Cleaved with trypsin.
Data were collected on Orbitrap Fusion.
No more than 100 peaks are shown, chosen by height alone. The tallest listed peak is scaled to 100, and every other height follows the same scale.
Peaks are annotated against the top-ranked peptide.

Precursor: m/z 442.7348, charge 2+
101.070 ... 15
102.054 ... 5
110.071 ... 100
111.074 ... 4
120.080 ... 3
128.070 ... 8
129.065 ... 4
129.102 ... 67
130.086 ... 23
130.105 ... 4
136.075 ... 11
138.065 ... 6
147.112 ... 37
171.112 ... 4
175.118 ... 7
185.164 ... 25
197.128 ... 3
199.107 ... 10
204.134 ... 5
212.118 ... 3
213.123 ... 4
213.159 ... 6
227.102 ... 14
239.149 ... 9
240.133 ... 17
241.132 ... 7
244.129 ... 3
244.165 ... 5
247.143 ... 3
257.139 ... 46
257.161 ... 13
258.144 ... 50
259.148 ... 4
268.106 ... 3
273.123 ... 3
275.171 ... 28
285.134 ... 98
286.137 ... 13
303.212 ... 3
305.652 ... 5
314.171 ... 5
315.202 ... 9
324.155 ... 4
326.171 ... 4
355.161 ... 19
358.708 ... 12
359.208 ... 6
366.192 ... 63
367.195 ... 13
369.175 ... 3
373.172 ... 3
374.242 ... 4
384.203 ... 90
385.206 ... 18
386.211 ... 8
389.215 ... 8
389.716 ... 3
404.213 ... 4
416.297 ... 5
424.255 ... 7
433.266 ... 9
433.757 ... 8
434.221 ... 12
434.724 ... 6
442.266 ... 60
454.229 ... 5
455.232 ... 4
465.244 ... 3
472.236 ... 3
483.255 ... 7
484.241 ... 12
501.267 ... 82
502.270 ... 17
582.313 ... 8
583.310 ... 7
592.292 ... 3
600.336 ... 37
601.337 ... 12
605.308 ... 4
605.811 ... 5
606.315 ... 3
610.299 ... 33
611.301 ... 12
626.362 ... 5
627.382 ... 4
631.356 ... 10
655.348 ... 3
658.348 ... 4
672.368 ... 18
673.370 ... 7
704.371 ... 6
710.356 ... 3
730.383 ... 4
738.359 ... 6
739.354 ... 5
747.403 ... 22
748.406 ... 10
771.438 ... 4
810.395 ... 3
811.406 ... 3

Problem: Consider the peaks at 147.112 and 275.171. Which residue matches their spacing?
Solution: Delta = 128.059; match: glutamine (Q) (residue mass 128.059).

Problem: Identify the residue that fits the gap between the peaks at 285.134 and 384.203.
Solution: That is a gap of 99.069, so it matches valine (V) (residue mass 99.068).

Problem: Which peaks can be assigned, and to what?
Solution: 101.070 -> imm Q | 102.054 -> imm E | 110.071 -> imm H | 111.074 -> imm H isotope | 120.080 -> imm F | 129.102 -> y1-H2O | 130.086 -> y1-NH3 | 130.105 -> y1-H2O isotope | 147.112 -> y1 | 197.128 -> int(VP) | 199.107 -> int(PE-CO) | 227.102 -> int(PE) | 241.132 -> b4++ | 247.143 -> int(FV) | 257.139 -> a2 | 257.161 -> y2-H2O | 258.144 -> y2-NH3 | 259.148 -> y2-NH3 isotope | 275.171 -> y2 | 285.134 -> b2 | 286.137 -> b2 isotope | 305.652 -> b5++ | 326.171 -> int(VPE) | 355.161 -> int(PEQ) | 366.192 -> b3-H2O | 367.195 -> b3-H2O isotope | 384.203 -> b3 | 385.206 -> b3 isotope | 386.211 -> b3 2nd isotope | 404.213 -> y3 | 434.221 -> prec-NH3++ | 434.724 -> prec-NH3++ isotope | 454.229 -> int(VPEQ) | 483.255 -> y4-H2O | 484.241 -> y4-NH3 | 501.267 -> y4 | 502.270 -> y4 isotope | 592.292 -> b5-H2O | 600.336 -> y5 | 601.337 -> y5 isotope | 610.299 -> b5 | 611.301 -> b5 isotope | 730.383 -> y6-NH3 | 738.359 -> b6 | 747.403 -> y6 | 748.406 -> y6 isotope

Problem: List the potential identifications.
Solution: HFVPEQK - near certain, 99%